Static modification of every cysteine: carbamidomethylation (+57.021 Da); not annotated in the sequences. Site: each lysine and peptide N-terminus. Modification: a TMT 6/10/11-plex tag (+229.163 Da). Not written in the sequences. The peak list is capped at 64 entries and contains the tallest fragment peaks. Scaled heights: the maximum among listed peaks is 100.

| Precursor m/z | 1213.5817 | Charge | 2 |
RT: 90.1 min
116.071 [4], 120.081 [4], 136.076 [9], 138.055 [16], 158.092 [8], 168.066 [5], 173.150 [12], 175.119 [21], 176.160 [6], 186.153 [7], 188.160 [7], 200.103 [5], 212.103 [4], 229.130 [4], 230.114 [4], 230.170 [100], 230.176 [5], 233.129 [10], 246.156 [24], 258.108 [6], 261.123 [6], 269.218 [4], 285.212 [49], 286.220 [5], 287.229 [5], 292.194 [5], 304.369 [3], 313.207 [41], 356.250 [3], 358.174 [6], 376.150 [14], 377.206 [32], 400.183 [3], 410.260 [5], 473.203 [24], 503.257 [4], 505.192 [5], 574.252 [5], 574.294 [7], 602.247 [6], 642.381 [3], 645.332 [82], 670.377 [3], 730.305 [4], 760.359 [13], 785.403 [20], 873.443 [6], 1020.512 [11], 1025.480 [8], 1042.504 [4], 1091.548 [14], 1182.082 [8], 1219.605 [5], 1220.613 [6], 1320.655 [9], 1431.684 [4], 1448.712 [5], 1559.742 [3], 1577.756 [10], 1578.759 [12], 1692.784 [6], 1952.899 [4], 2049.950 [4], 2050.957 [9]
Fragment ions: {"y1": 175.119, "y2": 246.156, "y4": 503.257, "y5": 574.294, "y6": 645.332, "y7": 760.359, "y8": 873.443, "y9": 1020.512, "y10": 1091.548, "y11": 1219.605, "y12": 1320.655, "y13": 1448.712, "y14": 1577.756, "y15": 1692.784, "y17": 1952.899, "y18": 2049.950, "y18 2+": 1025.480, "b1": 377.206, "y1-NH3": 158.092, "y2-NH3": 229.130, "y3-NH3": 358.174, "y13-NH3": 1431.684, "y14-H2O": 1559.742, "b2-CH4SO": 410.260, "b4-CH4SO": 670.377, "b5-CH4SO": 785.403, "b7-CH4SO": 1042.504, "internal QA": 200.103, "internal QT-H2O": 212.103, "internal QT": 230.114, "internal PY-CO": 233.129, "internal EQ": 258.108, "internal PY": 261.123, "internal PYD": 376.150, "internal AAQE": 400.183, "internal PPYD": 473.203, "internal PYDE": 505.192, "internal PPYDE": 602.247, "internal PPYDEQ": 730.305, "Imm-F": 120.081, "Imm-Y": 136.076, "intact tag": 230.170, "y11 13C": 1220.613, "y14 13C": 1578.759, "y18 13C": 2050.957}
Sequences that fit:
  M(+15.99)PPYDEQTQAFIDAAQEAR: very high, 99%
Modified residues: oxidation on M1; Chemical formula: C102[13C]4H161N26[15N]O36S; Monoisotopic mass: 2425.1423 Da; Precursor error: +2.7 ppm; Matched intensity: 74%; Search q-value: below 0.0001; Protein match: Glucosidase 2 subunit beta (PRKCSH, P14314); Position in protein: 356-374; Precursor neutral mass: 2425.149 Da

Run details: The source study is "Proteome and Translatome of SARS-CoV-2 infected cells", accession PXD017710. The biological material was derived from Homo sapiens. Sample details: run type: fraction series; material: cells; fraction: 3. Protein digestion was performed with trypsin. Acquisition: HCD on Q Exactive HF.